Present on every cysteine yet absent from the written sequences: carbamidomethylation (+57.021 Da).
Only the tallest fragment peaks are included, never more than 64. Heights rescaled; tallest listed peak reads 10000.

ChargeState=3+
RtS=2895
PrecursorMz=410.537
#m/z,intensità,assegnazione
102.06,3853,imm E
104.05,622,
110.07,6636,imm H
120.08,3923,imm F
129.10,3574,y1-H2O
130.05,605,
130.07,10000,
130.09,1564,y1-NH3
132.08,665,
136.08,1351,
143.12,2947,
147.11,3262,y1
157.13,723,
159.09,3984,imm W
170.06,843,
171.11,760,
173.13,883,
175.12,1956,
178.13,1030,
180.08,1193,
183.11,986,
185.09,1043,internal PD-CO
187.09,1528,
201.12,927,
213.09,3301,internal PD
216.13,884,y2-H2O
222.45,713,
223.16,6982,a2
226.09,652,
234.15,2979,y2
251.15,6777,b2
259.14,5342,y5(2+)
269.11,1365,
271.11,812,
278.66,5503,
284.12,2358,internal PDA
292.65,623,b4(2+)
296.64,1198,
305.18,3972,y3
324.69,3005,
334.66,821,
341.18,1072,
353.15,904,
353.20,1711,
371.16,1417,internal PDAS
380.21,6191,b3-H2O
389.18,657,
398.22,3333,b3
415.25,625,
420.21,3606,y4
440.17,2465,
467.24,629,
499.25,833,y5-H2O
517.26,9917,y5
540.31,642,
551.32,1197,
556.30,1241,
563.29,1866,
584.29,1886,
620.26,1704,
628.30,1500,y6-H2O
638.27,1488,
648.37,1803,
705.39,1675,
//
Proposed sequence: HIFWEPDASK (prob. 99%)
PTMs: none
Formula: C58H80N14O16
Monoisotopic mass: 1228.5877 Da
Bonds covered: 8 of 9
Protein's organism: Homo sapiens

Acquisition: Sampled organism(s): Homo sapiens. Recorded for this sample: material: kidney tissue; method: LC-MS/MS, Q Exactive HF. The protease here was trypsin. Ion dissociation was performed by HCD.